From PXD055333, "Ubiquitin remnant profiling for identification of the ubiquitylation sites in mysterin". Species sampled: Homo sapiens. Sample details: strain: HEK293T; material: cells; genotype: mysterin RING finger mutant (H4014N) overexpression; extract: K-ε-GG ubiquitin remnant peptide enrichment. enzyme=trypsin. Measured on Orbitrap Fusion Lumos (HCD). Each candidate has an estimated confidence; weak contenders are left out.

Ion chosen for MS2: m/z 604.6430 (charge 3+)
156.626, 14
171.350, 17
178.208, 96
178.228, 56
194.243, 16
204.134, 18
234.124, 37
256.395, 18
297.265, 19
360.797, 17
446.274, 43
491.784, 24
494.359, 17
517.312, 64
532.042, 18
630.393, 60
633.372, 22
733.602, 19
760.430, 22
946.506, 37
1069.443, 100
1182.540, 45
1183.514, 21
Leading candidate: TAVEHATDEDILAK[+114.0429]GK
Match confidence: 0.90
PTMs: a diglycine remnant of ubiquitin on K14
Calculated monoisotopic mass: 1810.9061 Da
Mass error: +0.6 ppm
Bonds covered: 5 of 15
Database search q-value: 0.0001
Taxon: Homo sapiens
Neutral mass: 1810.907 Da
Order not fixed by the main ion series: T1-D10, G15-K16
Interpreted peaks: y2 204.134 | y3 446.274 | y4 517.312 | y5 630.393 | b10 1069.443 | b11 1182.540